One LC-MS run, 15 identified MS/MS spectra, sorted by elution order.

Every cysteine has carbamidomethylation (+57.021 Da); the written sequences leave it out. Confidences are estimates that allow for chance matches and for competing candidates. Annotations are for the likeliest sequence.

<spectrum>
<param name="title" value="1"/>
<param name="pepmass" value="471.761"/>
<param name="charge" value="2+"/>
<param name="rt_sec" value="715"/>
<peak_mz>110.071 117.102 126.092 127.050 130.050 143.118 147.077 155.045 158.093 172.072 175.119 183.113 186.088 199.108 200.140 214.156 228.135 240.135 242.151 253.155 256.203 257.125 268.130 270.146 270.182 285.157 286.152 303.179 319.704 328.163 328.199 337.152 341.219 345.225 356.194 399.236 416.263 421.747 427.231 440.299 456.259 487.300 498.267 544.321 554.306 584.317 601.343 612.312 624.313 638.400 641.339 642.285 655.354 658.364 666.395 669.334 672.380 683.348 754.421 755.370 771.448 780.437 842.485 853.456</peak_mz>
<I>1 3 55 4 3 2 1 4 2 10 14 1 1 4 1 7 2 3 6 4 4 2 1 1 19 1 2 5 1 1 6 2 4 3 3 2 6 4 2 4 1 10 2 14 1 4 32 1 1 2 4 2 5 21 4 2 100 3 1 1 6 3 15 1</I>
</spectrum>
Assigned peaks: 175.119 y1 | 303.179 y2 | 544.321 y4 | 658.364 y5 | 771.448 y6 | 172.072 b2 | 285.157 b3 | 158.093 y1-NH3 | 286.152 y2-NH3 | 456.259 y3-NH3 | 641.339 y5-NH3 | 754.421 y6-NH3 | 155.045 b2-NH3 | 268.130 b3-NH3 | 126.092 imm K(ac)-NH3 | 143.118 imm K(ac)
Plausible peptides:
1) GNLNAK(+42.01)QR	secure
Formula: C38H67N15O13
Taxon: Saccharomyces cerevisiae
Order not fixed by the main ion series: G1-N2, A5-K6

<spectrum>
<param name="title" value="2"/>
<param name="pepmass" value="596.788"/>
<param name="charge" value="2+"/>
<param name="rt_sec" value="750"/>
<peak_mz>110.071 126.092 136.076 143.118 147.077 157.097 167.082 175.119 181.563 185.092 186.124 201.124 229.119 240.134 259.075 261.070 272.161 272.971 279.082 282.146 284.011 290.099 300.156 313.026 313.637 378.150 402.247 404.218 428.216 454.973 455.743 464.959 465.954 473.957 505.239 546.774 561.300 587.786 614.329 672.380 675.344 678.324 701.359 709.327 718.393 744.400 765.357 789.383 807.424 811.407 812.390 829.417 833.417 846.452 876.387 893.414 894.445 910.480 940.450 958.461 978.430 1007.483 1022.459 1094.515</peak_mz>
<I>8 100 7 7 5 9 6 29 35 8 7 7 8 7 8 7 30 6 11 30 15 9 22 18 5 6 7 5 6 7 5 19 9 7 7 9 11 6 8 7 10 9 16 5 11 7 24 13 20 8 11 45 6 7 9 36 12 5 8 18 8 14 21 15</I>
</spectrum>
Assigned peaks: 175.119 y1 | 402.247 y3 | 678.324 y5 | 765.357 y6 | 893.414 y7 | 1022.459 y8 | 300.156 b2 | 428.216 b3 | 614.329 y5-CH4SO | 701.359 y6-CH4SO | 829.417 y7-CH4SO | 876.387 y7-NH3 | 958.461 y8-CH4SO | 282.146 b2-H2O | 143.118 a1 | 272.161 a2 | 587.786 prec-H2O^2+ | 126.092 imm K(ac)-NH3
Plausible peptides:
1) K(+42.01)EQSEM(+15.99)NLR	secure
Formula: C47H81N15O19S
Taxon: Saccharomyces cerevisiae
Order not fixed by the main ion series: E5-M6, N7-L8

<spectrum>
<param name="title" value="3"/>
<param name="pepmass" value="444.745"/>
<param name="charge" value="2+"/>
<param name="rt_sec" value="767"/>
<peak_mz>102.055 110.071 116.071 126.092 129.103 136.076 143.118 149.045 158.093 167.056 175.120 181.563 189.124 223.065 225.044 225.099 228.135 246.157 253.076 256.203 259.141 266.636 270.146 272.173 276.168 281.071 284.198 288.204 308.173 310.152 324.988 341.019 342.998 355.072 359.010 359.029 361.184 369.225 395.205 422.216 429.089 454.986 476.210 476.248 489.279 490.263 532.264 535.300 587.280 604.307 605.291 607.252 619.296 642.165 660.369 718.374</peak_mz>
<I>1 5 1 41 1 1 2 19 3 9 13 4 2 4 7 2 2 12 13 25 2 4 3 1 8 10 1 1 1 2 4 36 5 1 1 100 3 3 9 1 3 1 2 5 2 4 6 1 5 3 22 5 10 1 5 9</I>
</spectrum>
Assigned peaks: 175.120 y1 | 276.168 y2 | 476.248 y4 | 605.291 y5 | 718.374 y6 | 284.198 b2 | 158.093 y1-NH3 | 259.141 y2-NH3 | 587.280 y5-H2O | 143.118 a1 | 256.203 a2 | 102.055 imm E | 126.092 imm K(ac)-NH3
Plausible peptides:
1) K(+42.01)IEAETR	secure
Formula: C37H65N11O14
Taxon: Saccharomyces cerevisiae
Order not fixed by the main ion series: A4-E5

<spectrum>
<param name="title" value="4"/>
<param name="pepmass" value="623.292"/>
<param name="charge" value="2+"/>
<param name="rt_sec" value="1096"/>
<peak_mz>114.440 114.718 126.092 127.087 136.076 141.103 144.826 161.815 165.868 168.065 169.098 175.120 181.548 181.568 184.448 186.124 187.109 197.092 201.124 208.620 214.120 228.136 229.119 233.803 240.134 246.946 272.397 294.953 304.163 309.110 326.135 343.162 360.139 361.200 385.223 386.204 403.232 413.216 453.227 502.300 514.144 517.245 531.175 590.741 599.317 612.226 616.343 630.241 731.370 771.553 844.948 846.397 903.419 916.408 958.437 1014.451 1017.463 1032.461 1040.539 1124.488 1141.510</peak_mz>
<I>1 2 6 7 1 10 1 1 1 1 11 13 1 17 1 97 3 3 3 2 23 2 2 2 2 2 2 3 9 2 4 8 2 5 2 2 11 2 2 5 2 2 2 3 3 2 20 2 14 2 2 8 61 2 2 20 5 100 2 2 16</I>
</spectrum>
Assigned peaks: 175.120 y1 | 304.163 y2 | 403.232 y3 | 502.300 y4 | 616.343 y5 | 731.370 y6 | 846.397 y7 | 903.419 y8 | 1032.461 y9 | 214.120 b2 | 343.162 b3 | 630.241 b6 | 385.223 y3-H2O | 386.204 y3-NH3 | 599.317 y5-NH3 | 1014.451 y9-H2O | 197.092 b2-NH3 | 326.135 b3-NH3 | 612.226 b6-H2O | 186.124 a2 | 201.124 internal-VE-CO | 229.119 internal-VE
Plausible peptides:
1) NVEGDDNVVER	secure
Formula: C49H80N16O22
Taxon: Saccharomyces cerevisiae
Order not fixed by the main ion series: N1-V2

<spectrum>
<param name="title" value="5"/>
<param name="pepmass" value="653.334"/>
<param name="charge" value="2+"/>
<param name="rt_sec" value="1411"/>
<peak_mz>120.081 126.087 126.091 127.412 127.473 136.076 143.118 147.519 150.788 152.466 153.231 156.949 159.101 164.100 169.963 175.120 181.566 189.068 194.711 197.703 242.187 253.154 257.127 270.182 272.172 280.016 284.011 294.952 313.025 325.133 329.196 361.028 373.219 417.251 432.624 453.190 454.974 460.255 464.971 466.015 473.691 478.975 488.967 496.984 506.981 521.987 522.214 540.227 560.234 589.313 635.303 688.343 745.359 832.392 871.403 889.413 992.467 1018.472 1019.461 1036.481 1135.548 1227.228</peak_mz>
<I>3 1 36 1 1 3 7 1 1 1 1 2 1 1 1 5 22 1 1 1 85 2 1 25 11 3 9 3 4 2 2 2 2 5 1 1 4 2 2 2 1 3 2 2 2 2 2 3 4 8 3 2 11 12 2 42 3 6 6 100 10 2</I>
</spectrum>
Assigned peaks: 175.120 y1 | 272.172 y2 | 373.219 y3 | 460.255 y4 | 688.343 y6 | 745.359 y7 | 832.392 y8 | 889.413 y9 | 1036.481 y10 | 1135.548 y11 | 270.182 b2 | 417.251 b3 | 871.403 y9-H2O | 1018.472 y10-H2O | 1019.461 y10-NH3 | 253.154 b2-NH3 | 143.118 a1 | 242.187 a2 | 120.081 imm F | 126.091 imm K(ac)-NH3
Plausible peptides:
1) K(+42.01)VFGSGNNSTPR	secure
Formula: C55H88N18O19
Taxon: Saccharomyces cerevisiae
Order not fixed by the main ion series: none

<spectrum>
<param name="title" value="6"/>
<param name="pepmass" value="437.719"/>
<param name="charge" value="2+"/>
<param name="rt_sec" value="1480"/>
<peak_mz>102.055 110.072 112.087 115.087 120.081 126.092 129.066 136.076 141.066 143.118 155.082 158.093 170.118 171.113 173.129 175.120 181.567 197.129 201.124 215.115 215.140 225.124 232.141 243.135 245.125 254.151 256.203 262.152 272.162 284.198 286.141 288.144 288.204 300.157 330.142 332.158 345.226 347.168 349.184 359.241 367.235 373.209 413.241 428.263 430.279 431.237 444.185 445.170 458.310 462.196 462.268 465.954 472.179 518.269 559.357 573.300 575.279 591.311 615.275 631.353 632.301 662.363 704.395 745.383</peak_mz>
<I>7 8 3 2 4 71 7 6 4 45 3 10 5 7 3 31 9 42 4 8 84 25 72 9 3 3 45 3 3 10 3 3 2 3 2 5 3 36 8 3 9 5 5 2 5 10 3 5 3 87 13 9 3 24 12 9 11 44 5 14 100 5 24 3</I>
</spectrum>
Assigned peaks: 175.120 y1 | 232.141 y2 | 347.168 y3 | 462.196 y4 | 575.279 y5 | 288.144 y5^2+ | 632.301 y6 | 745.383 y7 | 243.135 b2 | 300.157 b3 | 413.241 b4 | 158.093 y1-NH3 | 215.115 y2-NH3 | 330.142 y3-NH3 | 444.185 y4-H2O | 445.170 y4-NH3 | 615.275 y6-NH3 | 225.124 b2-H2O | 102.055 a1 | 215.140 a2 | 272.162 a3 | 143.118 internal-LG-CO | 171.113 internal-LG | 284.198 internal-LGI | 286.141 internal-GID | 112.087 imm R-NH3
Plausible peptides:
1) ELGIDDGR	secure
Formula: C35H59N11O15
Taxon: Saccharomyces cerevisiae
Order not fixed by the main ion series: none

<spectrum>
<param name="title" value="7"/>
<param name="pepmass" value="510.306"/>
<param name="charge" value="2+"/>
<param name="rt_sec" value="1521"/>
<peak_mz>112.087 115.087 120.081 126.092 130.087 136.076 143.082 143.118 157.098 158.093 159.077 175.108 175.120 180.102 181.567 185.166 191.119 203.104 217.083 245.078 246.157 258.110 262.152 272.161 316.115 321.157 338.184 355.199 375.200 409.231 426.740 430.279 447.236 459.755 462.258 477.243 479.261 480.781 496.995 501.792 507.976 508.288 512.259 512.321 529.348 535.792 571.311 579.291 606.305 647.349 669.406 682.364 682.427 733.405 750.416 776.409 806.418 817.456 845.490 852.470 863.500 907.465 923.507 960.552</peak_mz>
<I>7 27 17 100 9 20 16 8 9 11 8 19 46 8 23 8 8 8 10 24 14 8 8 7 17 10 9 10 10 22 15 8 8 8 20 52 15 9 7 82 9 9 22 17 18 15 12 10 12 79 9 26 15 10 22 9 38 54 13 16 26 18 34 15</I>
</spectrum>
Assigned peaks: 175.120 y1 | 338.184 y2 | 508.288 y3 | 750.416 y5 | 863.500 y6 | 512.321 b4 | 682.427 b5 | 845.490 b6 | 158.093 y1-NH3 | 321.157 y2-NH3 | 501.792 prec-NH3^2+ | 112.087 imm R-NH3 | 126.092 imm K(ac)-NH3 | 136.076 imm Y | 143.118 imm K(ac)
Plausible peptides:
1) RLLEK(+42.01)YR	secure
Formula: C46H78N14O12
Taxon: Saccharomyces cerevisiae
Order not fixed by the main ion series: L3-E4

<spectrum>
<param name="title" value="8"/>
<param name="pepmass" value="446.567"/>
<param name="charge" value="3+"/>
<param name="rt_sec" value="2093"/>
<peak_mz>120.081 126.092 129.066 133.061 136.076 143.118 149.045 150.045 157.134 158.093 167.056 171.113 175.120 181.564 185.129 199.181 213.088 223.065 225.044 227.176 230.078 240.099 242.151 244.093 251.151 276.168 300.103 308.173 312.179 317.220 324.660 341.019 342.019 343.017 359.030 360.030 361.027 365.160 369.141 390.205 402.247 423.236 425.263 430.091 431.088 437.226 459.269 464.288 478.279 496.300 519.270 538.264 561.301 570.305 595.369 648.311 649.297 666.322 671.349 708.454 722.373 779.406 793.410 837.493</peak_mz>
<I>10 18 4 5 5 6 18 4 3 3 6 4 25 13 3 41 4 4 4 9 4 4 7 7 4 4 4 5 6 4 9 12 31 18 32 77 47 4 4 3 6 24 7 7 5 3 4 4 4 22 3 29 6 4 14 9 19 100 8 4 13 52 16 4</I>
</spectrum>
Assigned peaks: 175.120 y1 | 312.179 y2 | 425.263 y3 | 496.300 y4 | 595.369 y5 | 708.454 y6 | 837.493 y7 | 244.093 b2 | 158.093 y1-NH3
Plausible peptides:
1) DQEQELVALHR	probable
Formula: C56H92N18O20
Taxon: Saccharomyces cerevisiae
Order not fixed by the main ion series: D1-Q2, E3-Q4

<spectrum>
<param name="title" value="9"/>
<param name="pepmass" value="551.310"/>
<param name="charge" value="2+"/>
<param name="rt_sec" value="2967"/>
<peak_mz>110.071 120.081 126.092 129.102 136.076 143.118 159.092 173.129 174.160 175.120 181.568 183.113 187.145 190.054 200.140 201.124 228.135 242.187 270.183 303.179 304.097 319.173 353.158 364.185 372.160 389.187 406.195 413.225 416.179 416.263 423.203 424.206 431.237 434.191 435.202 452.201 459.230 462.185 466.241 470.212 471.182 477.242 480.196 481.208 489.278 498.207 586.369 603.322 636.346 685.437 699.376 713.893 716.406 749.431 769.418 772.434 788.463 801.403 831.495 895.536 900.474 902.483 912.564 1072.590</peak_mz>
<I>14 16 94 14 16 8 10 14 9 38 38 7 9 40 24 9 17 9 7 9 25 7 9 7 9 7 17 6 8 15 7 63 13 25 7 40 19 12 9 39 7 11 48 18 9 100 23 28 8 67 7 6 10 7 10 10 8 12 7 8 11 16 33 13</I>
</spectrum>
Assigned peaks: 175.120 y1 | 303.179 y2 | 416.263 y3 | 586.369 y4 | 685.437 y5 | 912.564 y7 | 190.054 b1 | 304.097 b2 | 895.536 y7-NH3 | 389.187 a3 | 126.092 imm K(ac)-NH3 | 143.118 imm K(ac)
Plausible peptides:
1) (+42.01)-M(+15.99)NIVK(+42.01)LQR	secure
Formula: C47H84N14O14S
Taxon: Saccharomyces cerevisiae
Order not fixed by the main ion series: none

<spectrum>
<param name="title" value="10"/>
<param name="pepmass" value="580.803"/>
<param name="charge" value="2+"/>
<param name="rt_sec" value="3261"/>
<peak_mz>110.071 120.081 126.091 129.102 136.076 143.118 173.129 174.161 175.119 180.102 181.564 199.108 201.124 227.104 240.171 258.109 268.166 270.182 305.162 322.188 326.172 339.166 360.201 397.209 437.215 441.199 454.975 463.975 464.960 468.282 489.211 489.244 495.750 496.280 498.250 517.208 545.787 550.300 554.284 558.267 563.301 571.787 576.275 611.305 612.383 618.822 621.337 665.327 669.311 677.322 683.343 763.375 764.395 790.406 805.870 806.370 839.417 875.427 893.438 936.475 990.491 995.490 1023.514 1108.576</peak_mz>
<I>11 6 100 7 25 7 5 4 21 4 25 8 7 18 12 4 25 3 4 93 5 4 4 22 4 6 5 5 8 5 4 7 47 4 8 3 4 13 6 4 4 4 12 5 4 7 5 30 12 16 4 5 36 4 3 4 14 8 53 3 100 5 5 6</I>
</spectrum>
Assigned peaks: 175.119 y1 | 322.188 y2 | 437.215 y3 | 550.300 y4 | 665.327 y5 | 764.395 y6 | 893.438 y7 | 990.491 y8 | 495.750 y8^2+ | 268.166 b2 | 397.209 b3 | 496.280 b4 | 611.305 b5 | 839.417 b7 | 305.162 y2-NH3 | 875.427 y7-H2O | 143.118 a1 | 240.171 a2 | 468.282 a4 | 199.108 internal-PE-CO | 227.104 internal-PE | 326.172 internal-PEV | 441.199 internal-PEVD | 554.284 internal-PEVDL | 669.311 internal-PEVDLD | 120.081 imm F | 126.091 imm K(ac)-NH3
Plausible peptides:
1) K(+42.01)PEVDLDFR	secure
Formula: C52H81N13O17
Taxon: Saccharomyces cerevisiae
Order not fixed by the main ion series: none
Probable second peptide in the scan: TGHIRDDISIQEYLTSEANR, charge 4, m/z 580.29; its peaks: 360.201 y3 | 489.244 y4 | 576.275 y5 | 677.322 y6 | 790.406 y7 | 995.490 b9 | 1108.576 b10

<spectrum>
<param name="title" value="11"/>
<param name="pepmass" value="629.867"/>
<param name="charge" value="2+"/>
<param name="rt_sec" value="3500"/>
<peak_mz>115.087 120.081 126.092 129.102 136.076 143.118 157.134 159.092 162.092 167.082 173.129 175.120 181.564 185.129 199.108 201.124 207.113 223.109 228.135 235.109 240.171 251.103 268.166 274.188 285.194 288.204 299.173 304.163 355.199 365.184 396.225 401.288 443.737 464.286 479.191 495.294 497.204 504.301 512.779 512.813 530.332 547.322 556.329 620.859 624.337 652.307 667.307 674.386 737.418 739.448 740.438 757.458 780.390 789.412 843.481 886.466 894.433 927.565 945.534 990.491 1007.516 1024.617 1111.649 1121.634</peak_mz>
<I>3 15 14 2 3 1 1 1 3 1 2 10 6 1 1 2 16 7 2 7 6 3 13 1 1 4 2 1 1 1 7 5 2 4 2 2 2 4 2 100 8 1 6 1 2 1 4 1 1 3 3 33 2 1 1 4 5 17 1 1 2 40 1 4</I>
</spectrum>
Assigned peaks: 175.120 y1 | 288.204 y2 | 401.288 y3 | 530.332 y4 | 757.458 y6 | 927.565 y7 | 464.286 y7^2+ | 1024.617 y8 | 512.813 y8^2+ | 1111.649 y9 | 556.329 y9^2+ | 235.109 b2 | 739.448 y6-H2O | 740.438 y6-NH3 | 504.301 y8-NH3^2+ | 547.322 y9-H2O^2+ | 207.113 a2 | 304.163 a3 | 620.859 prec-H2O^2+ | 228.135 internal-QV | 240.171 internal-PK(+42.01)-CO | 268.166 internal-PK(+42.01) | 299.173 internal-K(+42.01)Q | 355.199 internal-SPK(+42.01) | 396.225 internal-PK(+42.01)Q | 495.294 internal-PK(+42.01)QV | 624.337 internal-PK(+42.01)QVE | 737.418 internal-PK(+42.01)QVEI | 120.081 imm F | 126.092 imm K(ac)-NH3 | 143.118 imm K(ac)
Plausible peptides:
1) FSPK(+42.01)QVEILR	secure
Formula: C58H95N15O16
Taxon: Saccharomyces cerevisiae
Order not fixed by the main ion series: Q5-V6

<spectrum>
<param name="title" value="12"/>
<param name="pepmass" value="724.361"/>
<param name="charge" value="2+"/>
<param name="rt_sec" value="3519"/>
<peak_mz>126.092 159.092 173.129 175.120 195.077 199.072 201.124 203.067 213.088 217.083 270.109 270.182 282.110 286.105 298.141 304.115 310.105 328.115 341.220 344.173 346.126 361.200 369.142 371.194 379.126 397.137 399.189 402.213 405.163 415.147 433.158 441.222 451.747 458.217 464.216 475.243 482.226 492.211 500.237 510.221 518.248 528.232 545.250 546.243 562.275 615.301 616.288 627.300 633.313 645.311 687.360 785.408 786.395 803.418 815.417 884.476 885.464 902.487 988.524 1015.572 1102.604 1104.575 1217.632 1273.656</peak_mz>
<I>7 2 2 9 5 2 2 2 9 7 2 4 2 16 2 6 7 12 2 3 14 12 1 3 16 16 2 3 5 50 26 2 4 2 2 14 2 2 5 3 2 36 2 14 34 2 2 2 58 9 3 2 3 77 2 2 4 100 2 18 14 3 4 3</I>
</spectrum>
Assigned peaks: 175.120 y1 | 361.200 y2 | 475.243 y3 | 562.275 y4 | 633.313 y5 | 803.418 y6 | 402.213 y6^2+ | 902.487 y7 | 451.747 y7^2+ | 1015.572 y8 | 1102.604 y9 | 1217.632 y10 | 346.126 b3 | 433.158 b4 | 546.243 b5 | 645.311 b6 | 815.417 b7 | 344.173 y2-NH3 | 458.217 y3-NH3 | 545.250 y4-NH3 | 615.301 y5-H2O | 616.288 y5-NH3 | 785.408 y6-H2O | 786.395 y6-NH3 | 884.476 y7-H2O | 885.464 y7-NH3 | 213.088 b2-H2O | 328.115 b3-H2O | 415.147 b4-H2O | 528.232 b5-H2O | 627.300 b6-H2O | 405.163 a4 | 518.248 a5 | 173.129 internal-SI-CO | 199.072 internal-TD-H2O | 201.124 internal-SI | 203.067 internal-DS | 217.083 internal-TD | 270.182 internal-VK(+42.01) | 286.105 internal-TDS-H2O | 304.115 internal-TDS | 341.220 internal-VK(+42.01)A | 126.092 imm K(ac)-NH3 | 159.092 imm W
Plausible peptides:
1) (+42.01)-STDSIVK(+42.01)ASNWR	probable
Formula: C62H98N18O22
Order not fixed by the main ion series: S1-T2

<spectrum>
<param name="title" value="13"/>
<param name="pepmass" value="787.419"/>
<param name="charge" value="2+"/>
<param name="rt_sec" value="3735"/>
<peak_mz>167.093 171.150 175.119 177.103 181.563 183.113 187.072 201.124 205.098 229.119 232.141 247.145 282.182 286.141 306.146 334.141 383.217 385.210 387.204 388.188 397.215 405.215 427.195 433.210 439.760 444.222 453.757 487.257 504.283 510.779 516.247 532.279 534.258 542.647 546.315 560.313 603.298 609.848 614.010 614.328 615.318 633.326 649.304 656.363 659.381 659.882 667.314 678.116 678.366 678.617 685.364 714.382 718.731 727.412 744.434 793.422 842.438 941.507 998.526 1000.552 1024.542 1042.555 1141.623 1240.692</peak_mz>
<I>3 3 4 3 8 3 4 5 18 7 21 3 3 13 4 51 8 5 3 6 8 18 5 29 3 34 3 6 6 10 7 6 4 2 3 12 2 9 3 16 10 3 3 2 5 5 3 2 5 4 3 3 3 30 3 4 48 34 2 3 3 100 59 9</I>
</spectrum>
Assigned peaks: 175.119 y1 | 232.141 y2 | 444.222 y4 | 614.328 y5 | 727.412 y6 | 842.438 y7 | 941.507 y8 | 1042.555 y9 | 1141.623 y10 | 1240.692 y11 | 205.098 b2 | 334.141 b3 | 433.210 b4 | 532.279 b5 | 633.326 b6 | 427.195 y4-NH3 | 1024.542 y9-H2O | 615.318 b6-H2O | 714.382 b7-H2O | 177.103 a2 | 306.146 a3 | 405.215 a4 | 504.283 a5 | 183.113 internal-VT-H2O | 187.072 internal-GE | 201.124 internal-VT | 229.119 internal-EV | 286.141 internal-GEV | 385.210 internal-GEVV
Plausible peptides:
1) FGEVVTVDLK(+42.01)PDGR	secure
Formula: C70H112N18O23
Taxon: Saccharomyces cerevisiae
Order not fixed by the main ion series: F1-G2, P11-D12

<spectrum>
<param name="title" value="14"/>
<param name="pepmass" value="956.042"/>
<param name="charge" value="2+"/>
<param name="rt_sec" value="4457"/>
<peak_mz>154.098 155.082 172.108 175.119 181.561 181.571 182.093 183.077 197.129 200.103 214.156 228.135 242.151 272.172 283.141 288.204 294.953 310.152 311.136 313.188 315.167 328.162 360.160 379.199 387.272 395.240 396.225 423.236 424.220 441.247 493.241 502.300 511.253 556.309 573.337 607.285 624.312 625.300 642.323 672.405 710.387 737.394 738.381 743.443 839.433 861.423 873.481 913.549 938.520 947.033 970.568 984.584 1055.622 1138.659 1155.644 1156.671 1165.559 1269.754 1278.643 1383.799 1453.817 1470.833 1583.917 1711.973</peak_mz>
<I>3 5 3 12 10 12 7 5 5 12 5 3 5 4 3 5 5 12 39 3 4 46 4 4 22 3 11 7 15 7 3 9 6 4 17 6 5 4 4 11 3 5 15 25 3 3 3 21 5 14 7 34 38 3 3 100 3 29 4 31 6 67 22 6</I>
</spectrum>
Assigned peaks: 175.119 y1 | 288.204 y2 | 387.272 y3 | 502.300 y4 | 573.337 y5 | 672.405 y6 | 743.443 y7 | 913.549 y8 | 984.584 y9 | 1055.622 y10 | 1156.671 y11 | 1269.754 y12 | 1383.799 y13 | 1470.833 y14 | 1583.917 y15 | 1711.973 y16 | 200.103 b2 | 328.162 b3 | 441.247 b4 | 642.323 b6 | 556.309 y5-NH3 | 1138.659 y11-H2O | 1453.817 y14-NH3 | 182.093 b2-H2O | 183.077 b2-NH3 | 310.152 b3-H2O | 311.136 b3-NH3 | 423.236 b4-H2O | 424.220 b4-NH3 | 511.253 b5-NH3 | 624.312 b6-H2O | 625.300 b6-NH3 | 737.394 b7-H2O | 738.381 b7-NH3 | 839.433 b8-NH3 | 172.108 a2 | 947.033 prec-H2O^2+ | 214.156 internal-QI-CO | 228.135 internal-NI | 242.151 internal-QI | 313.188 internal-AQI | 315.167 internal-ISN
Plausible peptides:
1) QAQISNITAAK(+42.01)AVADVIR	secure
Formula: C82H143N25O27
Taxon: Saccharomyces cerevisiae
Order not fixed by the main ion series: Q1-A2

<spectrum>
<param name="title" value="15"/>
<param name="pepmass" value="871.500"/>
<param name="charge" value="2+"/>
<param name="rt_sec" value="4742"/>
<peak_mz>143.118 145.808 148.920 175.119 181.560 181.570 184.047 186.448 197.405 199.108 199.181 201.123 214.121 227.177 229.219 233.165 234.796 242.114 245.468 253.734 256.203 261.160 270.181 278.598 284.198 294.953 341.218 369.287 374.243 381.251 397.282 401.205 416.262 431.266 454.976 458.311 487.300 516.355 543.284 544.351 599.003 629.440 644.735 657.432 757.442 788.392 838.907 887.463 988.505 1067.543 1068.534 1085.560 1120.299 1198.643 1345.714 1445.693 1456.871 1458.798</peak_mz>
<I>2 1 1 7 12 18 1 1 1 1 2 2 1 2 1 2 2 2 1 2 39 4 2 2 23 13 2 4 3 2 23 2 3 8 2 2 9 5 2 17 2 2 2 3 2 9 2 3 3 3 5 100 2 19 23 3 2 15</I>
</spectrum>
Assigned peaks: 175.119 y1 | 416.262 y3 | 487.300 y4 | 788.392 y7 | 887.463 y8 | 988.505 y9 | 1085.560 y10 | 543.284 y10^2+ | 1198.643 y11 | 1345.714 y12 | 1458.798 y13 | 284.198 b2 | 397.282 b3 | 544.351 b4 | 657.432 b5 | 1067.543 y10-H2O | 1068.534 y10-NH3 | 143.118 a1 | 256.203 a2 | 369.287 a3 | 516.355 a4 | 629.440 a5 | 199.108 internal-PT | 199.181 internal-II-CO | 201.123 internal-TV | 227.177 internal-II | 233.165 internal-IF-CO | 261.160 internal-IF | 374.243 internal-IIF
Plausible peptides:
1) K(+42.01)IIFLPTVGEDAIQR	secure
Formula: C80H132N20O23
Taxon: Saccharomyces cerevisiae
Order not fixed by the main ion series: K1-I2, G9-D11, I13-Q14

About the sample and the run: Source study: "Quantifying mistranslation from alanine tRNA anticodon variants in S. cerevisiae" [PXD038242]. organism=Saccharomyces cerevisiae. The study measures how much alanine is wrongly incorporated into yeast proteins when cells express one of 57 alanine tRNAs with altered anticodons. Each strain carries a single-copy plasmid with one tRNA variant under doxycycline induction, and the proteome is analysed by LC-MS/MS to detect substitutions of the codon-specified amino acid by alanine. For digestion, trypsin was used. Spectra were recorded on Orbitrap Eclipse using HCD fragmentation.